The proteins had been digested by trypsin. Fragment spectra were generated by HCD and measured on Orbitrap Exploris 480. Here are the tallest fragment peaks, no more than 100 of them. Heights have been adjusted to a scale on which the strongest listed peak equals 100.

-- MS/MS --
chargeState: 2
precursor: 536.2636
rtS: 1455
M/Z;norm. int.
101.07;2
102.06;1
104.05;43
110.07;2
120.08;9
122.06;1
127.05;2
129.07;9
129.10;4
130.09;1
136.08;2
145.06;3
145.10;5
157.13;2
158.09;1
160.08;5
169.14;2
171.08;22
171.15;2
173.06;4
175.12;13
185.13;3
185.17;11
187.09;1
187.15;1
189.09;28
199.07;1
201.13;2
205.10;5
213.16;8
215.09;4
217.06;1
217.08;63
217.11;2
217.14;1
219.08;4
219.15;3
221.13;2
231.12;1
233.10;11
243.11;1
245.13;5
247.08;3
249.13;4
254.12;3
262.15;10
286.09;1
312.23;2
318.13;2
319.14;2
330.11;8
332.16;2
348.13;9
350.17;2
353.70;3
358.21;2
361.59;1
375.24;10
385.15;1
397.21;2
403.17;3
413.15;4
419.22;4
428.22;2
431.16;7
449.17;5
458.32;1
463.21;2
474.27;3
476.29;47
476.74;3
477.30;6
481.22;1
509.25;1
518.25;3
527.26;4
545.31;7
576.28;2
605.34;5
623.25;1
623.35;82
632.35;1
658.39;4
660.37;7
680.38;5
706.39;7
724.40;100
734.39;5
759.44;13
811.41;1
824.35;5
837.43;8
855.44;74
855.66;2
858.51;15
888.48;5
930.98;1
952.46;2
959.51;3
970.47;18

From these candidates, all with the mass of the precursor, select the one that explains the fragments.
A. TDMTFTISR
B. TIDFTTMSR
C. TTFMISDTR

(A)

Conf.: almost certain, 99%
Peak labels: 175.12 is y1 +R, 262.15 is y2 +S, 375.24 is y3 +I, 476.29 is y4 +T, 623.35 is y5 +F, 724.40 is y6 +T, 855.44 is y7 +M, 428.22 is y7^2, 970.47 is y8 +D, 217.08 is b2 +TD, 348.13 is b3 +M, 449.17 is b4 +T, 158.09 is y1-NH3, 245.13 is y2-NH3, 358.21 is y3-NH3, 605.34 is y5-H2O, 706.39 is y6-H2O, 353.70 is y6-H2O^2, 837.43 is y7-H2O, 419.22 is y7-H2O^2, 952.46 is y8-H2O, 476.74 is y8-H2O^2, 199.07 is b2-H2O, 330.11 is b3-H2O, 431.16 is b4-H2O, 189.09 is a2, 527.26 is precursor-H2O^2, 201.13 is int. IS, 205.10 is int. MT-CO, 215.09 is int. MT-H2O, 219.08 is int. DM-CO, 221.13 is int. TF-CO, 233.10 is int. MT, 247.08 is int. DM, 249.13 is int. TF, 332.16 is int. TFT-H2O, 350.17 is int. TFT, 481.22 is int. MTFT, 104.05 is immonium M, 120.08 is immonium F
Probable second peptide in the scan: VIVVSDAVIR [z=2] - 213.16 is b2, 312.23 is b3, 660.37 is y6, 759.44 is y7, 858.51 is y8